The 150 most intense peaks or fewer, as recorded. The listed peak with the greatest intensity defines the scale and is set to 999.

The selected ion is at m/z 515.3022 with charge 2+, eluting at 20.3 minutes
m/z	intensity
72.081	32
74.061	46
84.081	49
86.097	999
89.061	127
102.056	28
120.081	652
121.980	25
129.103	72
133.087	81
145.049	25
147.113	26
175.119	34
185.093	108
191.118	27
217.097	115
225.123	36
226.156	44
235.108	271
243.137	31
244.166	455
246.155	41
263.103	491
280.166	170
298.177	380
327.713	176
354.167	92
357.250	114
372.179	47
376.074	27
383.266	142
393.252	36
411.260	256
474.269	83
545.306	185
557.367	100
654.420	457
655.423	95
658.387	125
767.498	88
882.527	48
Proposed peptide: FDIPSILPK (secure, 99%)
Chemical formula: C50H80N10O13; Calculated monoisotopic mass: 1028.5906 Da; Precursor error: -0.8 ppm; Intensity explained: 78%; Cleavages seen: 7 of 8; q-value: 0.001
Fragment ions:
- imm K-NH3, 84.081
- imm L/I, 86.097
- imm F, 120.081
- y1-H2O+, 129.103
- y1+, 147.113
- internal PS, 185.093
- y2-H2O+, 226.156
- a2+, 235.108
- y2+, 244.166
- b2+, 263.103
- internal IPS-H2O, 280.166
- internal IPS, 298.177
- y6++, 327.713
- y3+, 357.250
- internal IPSI, 411.260
- y5+, 557.367
- y6+, 654.420
- y6+ iso1, 655.423
- y7+, 767.498
- y8+, 882.527

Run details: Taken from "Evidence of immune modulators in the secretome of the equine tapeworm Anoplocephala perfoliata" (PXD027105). Recorded for this sample: organism: Anoplocephala perfoliata; material: excretory-secretory products (culture supernatant of adult worms); medium: supplemented DMEM; time: 5 h in vitro maintenance. Digestion: trypsin. Source instrument: Q Exactive HF.